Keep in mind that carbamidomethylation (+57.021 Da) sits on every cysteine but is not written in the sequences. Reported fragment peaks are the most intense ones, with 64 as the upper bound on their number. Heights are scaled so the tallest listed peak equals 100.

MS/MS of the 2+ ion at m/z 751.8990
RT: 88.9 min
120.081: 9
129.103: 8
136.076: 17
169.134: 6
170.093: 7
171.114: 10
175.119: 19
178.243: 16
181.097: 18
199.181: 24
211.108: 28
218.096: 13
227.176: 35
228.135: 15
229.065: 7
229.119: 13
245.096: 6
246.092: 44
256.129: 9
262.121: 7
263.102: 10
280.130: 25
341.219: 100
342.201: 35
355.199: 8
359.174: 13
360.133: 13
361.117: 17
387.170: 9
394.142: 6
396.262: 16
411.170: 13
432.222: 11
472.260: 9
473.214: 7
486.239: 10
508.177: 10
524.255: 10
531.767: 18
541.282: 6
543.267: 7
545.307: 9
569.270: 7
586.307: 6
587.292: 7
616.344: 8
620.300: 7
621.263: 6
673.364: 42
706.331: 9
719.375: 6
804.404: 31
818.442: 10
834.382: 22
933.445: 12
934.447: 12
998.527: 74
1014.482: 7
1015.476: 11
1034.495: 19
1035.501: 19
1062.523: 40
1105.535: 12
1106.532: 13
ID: [Acetyl]-SVLVPM[Oxidation]VVEQTSR (0.99)
Precursor error: +1.6 ppm; Matched intensity: 24%; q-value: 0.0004; Order not fixed by the main ion series: S1-V2, P5-M6, E9-S12
Interpreted peaks:
120.081: 9 ?
129.103: 8 ?
136.076: 17 ?
169.134: 6 ?
170.093: 7 ?
171.114: 10 ?
175.119: 19 y1
178.243: 16 ?
181.097: 18 ?
199.181: 24 ?
211.108: 28 b2-18
218.096: 13 ?
227.176: 35 ?
228.135: 15 ?
229.065: 7 ?
229.119: 13 b2
245.096: 6 ?
246.092: 44 ?
256.129: 9 ?
262.121: 7 ?
263.102: 10 ?
280.130: 25 ?
341.219: 100 ?
342.201: 35 b3
355.199: 8 ?
359.174: 13 ?
360.133: 13 ?
361.117: 17 ?
387.170: 9 ?
394.142: 6 ?
396.262: 16 ?
411.170: 13 ?
432.222: 11 ?
472.260: 9 ?
473.214: 7 ?
486.239: 10 ?
508.177: 10 ?
524.255: 10 ?
531.767: 18 y9^2
541.282: 6 ?
543.267: 7 ?
545.307: 9 ?
569.270: 7 ?
586.307: 6 ?
587.292: 7 ?
616.344: 8 ?
620.300: 7 y5
621.263: 6 ?
673.364: 42 ?
706.331: 9 ?
719.375: 6 y6
804.404: 31 ?
818.442: 10 y7
834.382: 22 ?
933.445: 12 ?
934.447: 12 ?
998.527: 74 y9-64
1014.482: 7 ?
1015.476: 11 ?
1034.495: 19 ?
1035.501: 19 ?
1062.523: 40 y9
1105.535: 12 ?
1106.532: 13 ?
Likely co-fragmented peptide: MPSAVGYQPTLATEMGALQER, charge 3, m/z 750.70; its peaks: b4 387.170, y3 432.222, b5 486.239, y4 545.307, y5 616.344, y6 673.364, y7 804.404, b8 834.382, y8 933.445, y9 1034.495, y10 1105.535

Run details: Sample: Moorella thermoacetica ATCC 39073. The sample: strain: ATCC 39073. Digestion was done with trypsin. Instrument: Orbitrap Fusion Lumos (fragmentation by HCD).